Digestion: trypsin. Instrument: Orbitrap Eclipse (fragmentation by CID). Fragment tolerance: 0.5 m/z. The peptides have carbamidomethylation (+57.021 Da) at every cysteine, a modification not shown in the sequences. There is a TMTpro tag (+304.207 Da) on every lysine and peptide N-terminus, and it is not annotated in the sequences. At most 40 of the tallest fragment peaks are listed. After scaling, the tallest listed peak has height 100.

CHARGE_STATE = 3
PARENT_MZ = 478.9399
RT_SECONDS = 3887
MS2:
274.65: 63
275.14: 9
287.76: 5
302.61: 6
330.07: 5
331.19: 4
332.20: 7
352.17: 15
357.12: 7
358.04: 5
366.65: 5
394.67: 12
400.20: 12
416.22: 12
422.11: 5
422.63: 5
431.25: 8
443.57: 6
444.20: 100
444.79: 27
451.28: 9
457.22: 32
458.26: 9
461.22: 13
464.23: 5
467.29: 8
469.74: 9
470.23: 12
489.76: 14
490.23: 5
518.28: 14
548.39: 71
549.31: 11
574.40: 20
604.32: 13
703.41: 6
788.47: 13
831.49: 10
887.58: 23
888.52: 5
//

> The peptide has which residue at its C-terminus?
Arginine [R].

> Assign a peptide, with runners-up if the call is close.
* GLVEQFGPQR [almost certain]

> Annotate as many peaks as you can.
- y5 2+, 302.61
- b4 2+, 352.17
- y6 2+, 366.65
- y3, 400.20
- b5 2+, 416.22
- y7 2+, 431.25
- y4, 457.22
- y4 iso1, 458.26
- b6 2+, 489.76
- b7 2+, 518.28
- b3, 574.40
- y5, 604.32
- b4, 703.41
- b5, 831.49

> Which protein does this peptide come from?
Acetoin dehydrogenase E1 component beta-subunit (KY5_0305, A0A291Q1C3), residues 41 to 50.

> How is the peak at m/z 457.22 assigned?
m/z: 457.22 | Ion: y4 | Description: the last 4 residues (GPQR), charge 1+

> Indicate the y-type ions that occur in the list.
y3, y4, y5, y6 and y7.